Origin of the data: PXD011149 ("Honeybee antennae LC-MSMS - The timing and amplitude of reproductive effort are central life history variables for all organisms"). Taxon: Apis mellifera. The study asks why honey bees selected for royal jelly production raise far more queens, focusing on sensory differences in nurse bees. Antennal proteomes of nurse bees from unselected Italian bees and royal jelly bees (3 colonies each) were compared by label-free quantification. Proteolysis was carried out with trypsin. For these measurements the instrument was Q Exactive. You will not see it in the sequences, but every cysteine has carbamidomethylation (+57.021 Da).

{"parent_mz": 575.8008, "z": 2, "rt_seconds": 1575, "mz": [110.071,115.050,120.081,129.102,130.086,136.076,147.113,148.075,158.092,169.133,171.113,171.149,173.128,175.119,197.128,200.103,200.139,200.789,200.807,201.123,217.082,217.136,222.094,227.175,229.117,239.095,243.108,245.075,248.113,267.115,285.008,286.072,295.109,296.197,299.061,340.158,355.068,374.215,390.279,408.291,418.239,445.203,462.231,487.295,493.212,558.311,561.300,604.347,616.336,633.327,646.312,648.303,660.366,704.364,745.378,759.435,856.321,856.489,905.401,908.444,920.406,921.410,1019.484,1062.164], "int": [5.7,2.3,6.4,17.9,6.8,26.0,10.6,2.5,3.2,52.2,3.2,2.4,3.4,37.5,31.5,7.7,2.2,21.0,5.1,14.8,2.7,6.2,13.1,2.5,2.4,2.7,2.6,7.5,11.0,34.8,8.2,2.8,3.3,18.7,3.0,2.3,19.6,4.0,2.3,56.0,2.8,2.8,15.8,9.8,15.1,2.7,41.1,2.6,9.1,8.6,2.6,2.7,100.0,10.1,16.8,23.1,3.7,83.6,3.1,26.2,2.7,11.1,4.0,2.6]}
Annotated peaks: 175.12 y(1), 462.23 y(4), 561.30 y(5), 660.37 y(6), 759.44 y(7), 856.49 y(8), 295.11 b(2), 158.09 y(1)-NH3, 445.20 y(4)-NH3, 267.12 a(2), 169.13 internal PV-CO, 171.11 internal VA, 197.13 internal PV, 217.08 internal TD, 296.20 internal PVV, 136.08 Imm-Y
Best candidate: MYPVVVATDR - 0.99
Bonds covered: 6 of 9 | From protein: Uncharacterized protein LOC725621 (LOC725621, A0A7M7MTQ2) | Protein's organism: Apis mellifera | Precursor neutral mass: 1149.587 Da